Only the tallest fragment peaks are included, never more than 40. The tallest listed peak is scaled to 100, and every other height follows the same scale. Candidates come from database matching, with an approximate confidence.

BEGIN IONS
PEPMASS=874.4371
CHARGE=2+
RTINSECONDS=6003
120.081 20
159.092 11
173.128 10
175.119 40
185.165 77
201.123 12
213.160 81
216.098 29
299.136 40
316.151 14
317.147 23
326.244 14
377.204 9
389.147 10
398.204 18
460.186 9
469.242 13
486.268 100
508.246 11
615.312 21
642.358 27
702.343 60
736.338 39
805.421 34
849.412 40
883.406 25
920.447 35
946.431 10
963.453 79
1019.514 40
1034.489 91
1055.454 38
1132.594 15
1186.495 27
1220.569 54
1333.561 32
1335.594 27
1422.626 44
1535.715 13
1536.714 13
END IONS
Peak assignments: 120.081 is Imm-F | 159.092 is Imm-W | 173.128 is LS-CO internal | 175.119 is y1 | 185.165 is a2 | 201.123 is LS internal | 213.160 is b2 | 316.151 is LSD internal | 326.244 is b3 | 389.147 is SDW internal | 460.186 is SDWA internal | 469.242 is y4-NH3 | 486.268 is y4 | 615.312 is y5 | 702.343 is y6 | 849.412 is y7 | 946.431 is y8-NH3 | 963.453 is y8 | 1034.489 is y9 | 1220.569 is y10 | 1335.594 is y11 | 1422.626 is y12 | 1535.715 is y13 | 1536.714 is y13 iso1
Proposed sequence: VLLSDWANFSEPVDR, probability 99%
Modifications: none | Formula: C79H118N20O25 | Theoretical neutral mass: 1746.8577 Da | Error: +1.1 ppm | Matched intensity: 66% | Cleavages seen: 11 of 14 | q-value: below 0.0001 | Organism: Mycobacterium tuberculosis | Precursor neutral mass: 1746.860 Da
Probable co-eluting peptide: SQTVFMGDFPMMTEK/2 at m/z 874.89, with 216.098 is b2 | 317.147 is b3 | 377.204 is y3 | 508.246 is y4 | 736.338 is y6 | 883.406 is y7 | 1055.454 is y9 | 1186.495 is y10 | 1333.561 is y11

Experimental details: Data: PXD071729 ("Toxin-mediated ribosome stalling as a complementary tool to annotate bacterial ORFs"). In terms of species, the sample is from Mycobacterium tuberculosis H37Rv. Digestion protease: trypsin. Instrument = Orbitrap Eclipse.